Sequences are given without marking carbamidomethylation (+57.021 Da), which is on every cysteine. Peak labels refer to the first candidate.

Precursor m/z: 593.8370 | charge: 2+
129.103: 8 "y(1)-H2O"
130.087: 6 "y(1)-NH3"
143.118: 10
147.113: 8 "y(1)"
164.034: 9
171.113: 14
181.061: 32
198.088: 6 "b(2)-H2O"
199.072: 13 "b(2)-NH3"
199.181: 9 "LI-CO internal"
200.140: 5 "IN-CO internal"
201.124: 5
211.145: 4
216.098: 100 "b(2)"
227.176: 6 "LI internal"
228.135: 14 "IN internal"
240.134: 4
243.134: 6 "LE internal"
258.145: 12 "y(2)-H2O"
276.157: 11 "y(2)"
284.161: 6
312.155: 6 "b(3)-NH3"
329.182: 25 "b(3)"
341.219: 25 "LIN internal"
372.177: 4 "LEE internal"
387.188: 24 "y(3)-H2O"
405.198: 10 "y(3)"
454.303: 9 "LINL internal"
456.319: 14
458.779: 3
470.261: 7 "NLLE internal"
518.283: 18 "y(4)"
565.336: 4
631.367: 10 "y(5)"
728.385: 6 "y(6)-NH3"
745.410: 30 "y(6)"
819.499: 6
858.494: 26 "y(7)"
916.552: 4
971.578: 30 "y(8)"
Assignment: SQLINLLEEK (prob. 99%)
Modifications: none
Theoretical neutral mass: 1185.6605 Da
Share of listed intensity explained: 79%
Bond coverage: 8 of 9
Organism: Homo sapiens
Neutral mass: 1185.659 Da
Residues the ladder does not order: S1-Q2

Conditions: This one is from Homo sapiens. How were the ions fragmented? By HCD.